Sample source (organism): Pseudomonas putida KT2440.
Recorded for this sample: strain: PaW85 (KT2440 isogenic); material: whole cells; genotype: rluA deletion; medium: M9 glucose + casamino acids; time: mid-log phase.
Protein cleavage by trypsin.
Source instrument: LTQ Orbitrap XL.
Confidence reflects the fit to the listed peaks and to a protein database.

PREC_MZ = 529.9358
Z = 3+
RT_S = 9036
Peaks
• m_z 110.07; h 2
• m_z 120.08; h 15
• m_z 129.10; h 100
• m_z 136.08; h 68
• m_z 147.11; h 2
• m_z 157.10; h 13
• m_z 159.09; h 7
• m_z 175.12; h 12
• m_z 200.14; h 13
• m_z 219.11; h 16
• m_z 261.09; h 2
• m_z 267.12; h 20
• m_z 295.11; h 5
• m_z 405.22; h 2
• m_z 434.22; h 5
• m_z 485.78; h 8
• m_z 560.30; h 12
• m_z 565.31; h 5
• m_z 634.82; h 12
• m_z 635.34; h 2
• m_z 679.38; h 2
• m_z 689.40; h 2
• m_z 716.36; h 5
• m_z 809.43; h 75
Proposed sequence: GVYMEAKPFSVGFR, probability 0.90
Mods: none | Chemical formula: C74H110N18O19S | Monoisotopic mass: 1586.7915 Da | Error: -3.8 ppm | Intensity explained: 89% | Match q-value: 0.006 | Organism: Pseudomonas putida
Matched peaks: a2 at 129.10, y7 at 809.43, imm Y at 136.08, internal YM-CO at 267.12, imm F at 120.08, b2 at 157.10, internal AK at 200.14, y1 at 175.12, y10-H2O++ at 560.30, y11++ at 634.82, y12++ at 716.36, y5 at 565.31, internal YM at 295.11, internal ME at 261.09, y7++ at 405.22